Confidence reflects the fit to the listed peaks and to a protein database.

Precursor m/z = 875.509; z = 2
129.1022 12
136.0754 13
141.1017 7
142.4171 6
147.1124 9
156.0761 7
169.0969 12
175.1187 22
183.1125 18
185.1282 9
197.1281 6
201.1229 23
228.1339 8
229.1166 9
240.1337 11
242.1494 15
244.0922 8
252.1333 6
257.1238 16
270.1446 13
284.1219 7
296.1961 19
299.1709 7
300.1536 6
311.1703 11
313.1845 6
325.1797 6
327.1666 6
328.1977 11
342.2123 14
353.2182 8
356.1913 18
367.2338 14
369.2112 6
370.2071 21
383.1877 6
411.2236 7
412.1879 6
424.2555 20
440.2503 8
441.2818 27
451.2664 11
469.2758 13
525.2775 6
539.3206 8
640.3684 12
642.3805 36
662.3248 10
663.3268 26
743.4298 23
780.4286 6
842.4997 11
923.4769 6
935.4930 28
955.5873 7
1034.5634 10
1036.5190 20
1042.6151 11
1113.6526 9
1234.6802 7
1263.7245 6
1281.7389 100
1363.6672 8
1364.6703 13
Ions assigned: 147.1124 y1 +K | 642.3805 y6 | 743.4298 y7 +T | 842.4997 y8 +V | 955.5873 y9 +L | 1042.6151 y10 +S | 1113.6526 y11 +A | 1281.7389 y13 +PA | 242.1494 b3 +GAL | 313.1845 b4 +A | 370.2071 b5 +G | 469.2758 b6 +V | 129.1022 y1-H2O | 1263.7245 y13-H2O | 451.2664 b6-H2O | 342.2123 a5 | 441.2818 a6 | 228.1339 internal-AGV | 240.1337 internal-PAA | 252.1333 internal-TPA-H2O | 270.1446 internal-TPA | 284.1219 internal-PAD | 327.1666 internal-PAAS | 369.2112 internal-VTPA | 440.2503 internal-PAASL | 539.3206 internal-PAASLV
Proposed peptides:
1. GALAGVPAASLVTPADVIK	99%
Modified residues: none | Share of listed intensity explained: 47% | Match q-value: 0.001 | Protein's organism: Mus musculus | Residues whose order the peaks leave open: G1-L3, P7-A8, P14-I18

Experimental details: Sample species: Mus musculus. The proteins were cleaved with trypsin. For these measurements the instrument was Q Exactive Plus and fragmentation was done by HCD.